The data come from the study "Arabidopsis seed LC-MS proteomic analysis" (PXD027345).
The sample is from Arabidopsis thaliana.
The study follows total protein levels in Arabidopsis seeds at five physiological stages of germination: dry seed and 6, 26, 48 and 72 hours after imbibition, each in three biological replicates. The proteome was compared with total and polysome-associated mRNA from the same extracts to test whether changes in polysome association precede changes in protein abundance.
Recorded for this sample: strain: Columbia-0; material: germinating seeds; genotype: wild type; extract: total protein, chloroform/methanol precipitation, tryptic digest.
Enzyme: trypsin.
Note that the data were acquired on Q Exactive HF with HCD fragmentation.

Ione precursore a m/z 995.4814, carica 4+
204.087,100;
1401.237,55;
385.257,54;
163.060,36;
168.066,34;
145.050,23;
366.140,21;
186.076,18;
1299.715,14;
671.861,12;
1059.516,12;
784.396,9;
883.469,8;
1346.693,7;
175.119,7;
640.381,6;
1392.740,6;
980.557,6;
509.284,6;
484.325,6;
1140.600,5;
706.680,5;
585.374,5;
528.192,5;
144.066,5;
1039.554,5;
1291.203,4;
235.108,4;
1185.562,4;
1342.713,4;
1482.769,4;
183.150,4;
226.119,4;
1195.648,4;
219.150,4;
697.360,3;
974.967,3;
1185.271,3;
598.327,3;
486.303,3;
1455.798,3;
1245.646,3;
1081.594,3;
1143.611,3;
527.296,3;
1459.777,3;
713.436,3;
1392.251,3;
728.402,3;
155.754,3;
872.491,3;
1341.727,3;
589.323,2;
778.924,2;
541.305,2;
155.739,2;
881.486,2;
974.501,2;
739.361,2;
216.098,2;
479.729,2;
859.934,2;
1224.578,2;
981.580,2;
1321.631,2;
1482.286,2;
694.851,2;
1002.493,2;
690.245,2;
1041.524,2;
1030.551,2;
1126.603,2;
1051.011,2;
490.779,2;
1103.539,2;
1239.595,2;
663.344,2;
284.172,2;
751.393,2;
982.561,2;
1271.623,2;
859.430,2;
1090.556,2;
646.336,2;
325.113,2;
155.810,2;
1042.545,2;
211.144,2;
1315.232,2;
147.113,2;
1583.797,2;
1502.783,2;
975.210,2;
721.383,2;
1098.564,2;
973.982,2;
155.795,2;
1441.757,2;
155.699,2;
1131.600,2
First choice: GDVVRIPSGVTNFITNTN(+1378.48)QTVPLR selected as M+2, probable, 90%
Chemical formula: C165H274N36O76 | Calculated monoisotopic mass: 3975.8682 Da | Matched intensity: 63% | Observed mass: 3977.896 Da (M+2 peak) | Residues whose order the peaks leave open: G1-R5, P7-G9, N16-N18, P22-L23
Fragment assignments:
- 144.066: HexNAc fragment
- 168.066: HexNAc-2H2O
- 175.119: y1+
- 183.150: int. IP-CO
- 186.076: HexNAc-H2O
- 204.087: HexNAc
- 211.144: int. IP
- 216.098: int. TN
- 366.140: HexHexNAc
- 385.257: y3+
- 484.325: y4+
- 490.779: b10++
- 509.284: b5-H2O+
- 527.296: b5+
- 528.192: Hex2HexNAc
- 541.305: b11++
- 585.374: y5+
- 589.323: b12-H2O++
- 598.327: b12++
- 640.381: b6+
- 663.344: b13-NH3++
- 671.861: b13++
- 713.436: y6+
- 728.402: b14++
- 778.924: b15++
- 881.486: b9+
- 980.557: b10+
- 1081.594: b11+
- 1098.564: b21-H2O++
- 1143.611: y10+
- 1195.648: b12+
- 1299.715: Y0++
- 1342.713: b13+
- 1401.237: Y1++
- 1455.798: b14+
- 1502.783: Y2++
- 1583.797: Y3++